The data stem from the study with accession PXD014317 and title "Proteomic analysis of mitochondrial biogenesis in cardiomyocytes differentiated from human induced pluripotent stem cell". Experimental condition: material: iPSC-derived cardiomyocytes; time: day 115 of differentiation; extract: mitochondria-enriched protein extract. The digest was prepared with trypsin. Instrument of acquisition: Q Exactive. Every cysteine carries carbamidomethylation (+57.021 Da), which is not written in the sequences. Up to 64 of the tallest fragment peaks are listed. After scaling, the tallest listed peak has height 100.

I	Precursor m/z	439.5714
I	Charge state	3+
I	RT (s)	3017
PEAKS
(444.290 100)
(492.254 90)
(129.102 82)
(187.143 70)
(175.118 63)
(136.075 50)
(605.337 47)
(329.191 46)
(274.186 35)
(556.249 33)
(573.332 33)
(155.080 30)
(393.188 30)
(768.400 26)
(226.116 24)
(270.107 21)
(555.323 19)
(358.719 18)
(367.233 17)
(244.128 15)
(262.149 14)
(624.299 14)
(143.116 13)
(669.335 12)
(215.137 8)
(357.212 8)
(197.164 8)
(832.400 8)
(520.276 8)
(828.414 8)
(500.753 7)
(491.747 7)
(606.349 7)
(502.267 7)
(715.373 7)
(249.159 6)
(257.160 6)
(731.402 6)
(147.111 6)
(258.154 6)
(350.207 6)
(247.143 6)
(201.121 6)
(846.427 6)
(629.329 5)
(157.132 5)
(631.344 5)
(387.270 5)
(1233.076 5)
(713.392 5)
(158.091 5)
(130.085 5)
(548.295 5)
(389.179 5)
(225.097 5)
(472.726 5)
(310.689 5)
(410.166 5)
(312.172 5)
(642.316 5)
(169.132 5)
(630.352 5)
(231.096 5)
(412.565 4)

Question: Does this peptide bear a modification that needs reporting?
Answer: Yep: oxidation on M9.

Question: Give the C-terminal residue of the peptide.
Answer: That is arginine (R).

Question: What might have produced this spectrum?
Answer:
1) KIDKYLYAM(ox)R (secure, 98%)

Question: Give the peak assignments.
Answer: 492.254 y4-CH4SO | 175.118 y1 | 136.075 Imm-Y | 605.337 y5-CH4SO | 329.191 y3-CH4SO | 556.249 y4 | 393.188 y3 | 768.400 y6-CH4SO | 669.335 y5 | 357.212 b3 | 832.400 y6 | 258.154 y2-CH4SO | 631.344 b5-NH3 | 158.091 y1-NH3 | 630.352 b5-H2O

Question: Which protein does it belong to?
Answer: Hexokinase-1 (HK1, P19367, Homo sapiens), residues 21 to 30; number of other genes with the same peptide: 1.

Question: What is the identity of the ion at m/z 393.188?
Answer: m/z 393.188, ion y3, the last 3 residues (AMR), charge 1+.

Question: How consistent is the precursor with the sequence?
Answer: The theoretical m/z is 439.5726, which gives an error of -2.6 ppm.